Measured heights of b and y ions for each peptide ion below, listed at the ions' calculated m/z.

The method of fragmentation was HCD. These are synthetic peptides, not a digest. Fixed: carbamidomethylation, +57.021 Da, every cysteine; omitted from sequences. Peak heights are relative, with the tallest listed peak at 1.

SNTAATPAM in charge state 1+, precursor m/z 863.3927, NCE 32
150.058 | 0.02 [y1]
202.082 | 0.11 [b2]
221.095 | 0.12 [y2]
303.130 | 0.26 [b3]
318.148 | 1.00 [y3]
374.167 | 0.14 [b4]
419.196 | 0.37 [y4]
445.204 | 0.15 [b5]
546.252 | 0.16 [b6]

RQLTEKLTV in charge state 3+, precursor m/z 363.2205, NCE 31
118.086 | 0.33 [y1]
219.134 | 0.11 [y2]
250.153 | 0.12 [b4²⁺]
285.167 | 1.00 [b2]
398.251 | 0.35 [b3]
402.247 | 0.06 [y7²⁺]
435.264 | 0.11 [b7²⁺]
460.313 | 0.10 [y4]
499.299 | 0.33 [b4]
589.356 | 0.08 [y5]
628.341 | 0.30 [b5]
756.436 | 0.14 [b6]

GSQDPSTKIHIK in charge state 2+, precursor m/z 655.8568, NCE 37
145.061 | 0.21 [b2]
147.113 | 0.37 [y1]
260.197 | 0.25 [y2]
273.119 | 0.09 [b3]
388.146 | 0.17 [b4]
397.256 | 0.53 [y3]
462.287 | 0.43 [y8²⁺]
510.340 | 0.24 [y4]
526.262 | 0.05 [b10²⁺]
627.346 | 0.06 [y11²⁺]
638.435 | 0.11 [y5]
673.279 | 0.04 [b7]
739.482 | 0.16 [y6]
826.515 | 0.20 [y7]
914.458 | 0.16 [b9]
923.567 | 1.00 [y8]
1038.594 | 0.13 [y9]
1051.517 | 0.08 [b10]

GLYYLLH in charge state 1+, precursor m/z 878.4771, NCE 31
156.077 | 0.82 [y1]
171.113 | 0.04 [b2]
269.161 | 0.58 [y2]
334.176 | 1.00 [b3]
382.245 | 0.20 [y3]
497.239 | 0.45 [b4]
545.308 | 0.13 [y4]
610.324 | 0.28 [b5]
708.372 | 0.04 [y5]
723.408 | 0.07 [b6]

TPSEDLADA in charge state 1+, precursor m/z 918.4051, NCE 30
199.108 | 0.29 [b2]
286.140 | 0.12 [b3]
415.182 | 0.52 [b4]
530.209 | 1.00 [b5]
643.293 | 0.58 [b6]
714.330 | 0.40 [b7]
829.357 | 0.49 [b8]

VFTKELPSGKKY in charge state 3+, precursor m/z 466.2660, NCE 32
182.081 | 0.41 [y1]
247.144 | 0.34 [b2]
248.150 | 0.05 [y4²⁺]
303.168 | 0.02 [b5²⁺]
310.176 | 0.44 [y2]
340.192 | 0.68 [y6²⁺]
348.192 | 0.05 [b3]
359.710 | 0.02 [b6²⁺]
396.734 | 0.05 [y7²⁺]
438.271 | 0.06 [y3]
461.256 | 0.04 [y8²⁺]
476.287 | 0.07 [b4]
495.293 | 0.19 [y4]
525.303 | 0.37 [y9²⁺]
575.827 | 0.99 [y10²⁺]
582.325 | 0.50 [y5]
605.329 | 0.21 [b5]
608.358 | 0.05 [b11²⁺]
649.361 | 0.93 [y11²⁺]
679.377 | 1.00 [y6]
718.413 | 0.22 [b6]
792.461 | 0.22 [y7]
921.504 | 0.30 [y8]
1049.599 | 0.05 [y9]